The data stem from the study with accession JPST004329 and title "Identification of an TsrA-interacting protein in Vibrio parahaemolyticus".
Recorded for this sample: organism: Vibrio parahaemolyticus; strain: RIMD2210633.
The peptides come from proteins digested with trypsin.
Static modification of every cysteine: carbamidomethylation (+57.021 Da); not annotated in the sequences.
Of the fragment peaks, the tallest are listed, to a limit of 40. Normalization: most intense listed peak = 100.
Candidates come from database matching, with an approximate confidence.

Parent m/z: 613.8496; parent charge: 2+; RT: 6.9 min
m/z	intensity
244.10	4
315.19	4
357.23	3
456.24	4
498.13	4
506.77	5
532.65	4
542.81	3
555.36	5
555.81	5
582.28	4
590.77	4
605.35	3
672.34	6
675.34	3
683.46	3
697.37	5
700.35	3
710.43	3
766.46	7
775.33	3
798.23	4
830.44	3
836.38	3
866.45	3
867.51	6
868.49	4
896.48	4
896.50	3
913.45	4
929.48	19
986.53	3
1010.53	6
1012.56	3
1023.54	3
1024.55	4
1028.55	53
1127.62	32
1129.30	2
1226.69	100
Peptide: VVVTRPGGEQGK
Probability: 0.99
Formula: C52H91N17O17
Mass error: +5.5 ppm
Intensity explained: 69%
Bonds covered: 5 of 11
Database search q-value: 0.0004
Stretches of unproven order: T4-R5, P6-G8, E9-K12
Marked peaks: 456.24 is y9-H2O^2+; 555.36 is b5; 555.81 is y11-NH3^2+; 672.34 is y7; 766.46 is b8; 929.48 is y9; 1010.53 is y10-H2O; 1028.55 is y10; 1127.62 is y11; 1226.69 is precursor